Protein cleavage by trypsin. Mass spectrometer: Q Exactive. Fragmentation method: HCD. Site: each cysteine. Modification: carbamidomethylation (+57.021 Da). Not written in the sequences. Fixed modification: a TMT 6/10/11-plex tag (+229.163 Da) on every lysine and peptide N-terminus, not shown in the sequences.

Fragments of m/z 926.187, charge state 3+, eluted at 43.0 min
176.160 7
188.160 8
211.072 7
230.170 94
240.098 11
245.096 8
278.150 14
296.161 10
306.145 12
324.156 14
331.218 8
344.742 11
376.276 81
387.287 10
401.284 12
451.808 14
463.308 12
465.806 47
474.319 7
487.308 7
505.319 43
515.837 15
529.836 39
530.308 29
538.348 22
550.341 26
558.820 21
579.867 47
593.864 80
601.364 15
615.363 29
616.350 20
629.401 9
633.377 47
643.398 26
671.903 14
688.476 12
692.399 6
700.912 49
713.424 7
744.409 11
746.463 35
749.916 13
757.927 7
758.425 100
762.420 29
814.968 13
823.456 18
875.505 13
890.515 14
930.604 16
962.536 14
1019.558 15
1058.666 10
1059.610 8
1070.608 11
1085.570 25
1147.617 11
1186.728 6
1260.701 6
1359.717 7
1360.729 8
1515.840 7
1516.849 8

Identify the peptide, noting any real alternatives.
- TKLEQQVDDLEGSLEQEK (fairly confident, 90%)

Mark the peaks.
tag ion 230.17
b1 331.22
b2(2+) 344.74
y1 376.28
b3(2+) 401.28
b4(2+) 465.81
y2-H2O 487.31
y2 505.32
b5(2+) 529.84
b6(2+) 593.86
y3-H2O 615.36
y3-NH3 616.35
y3 633.38
b7(2+) 643.40
b2 688.48
b8-NH3(2+) 692.40
b8(2+) 700.91
y4-H2O 744.41
b9-NH3(2+) 749.92
b9(2+) 758.43
y4 762.42
b10(2+) 814.97
y5 875.51
b4 930.60
y6 962.54
y7 1019.56
b5 1058.67
b6 1186.73
b9 1515.84
b9+i 1516.85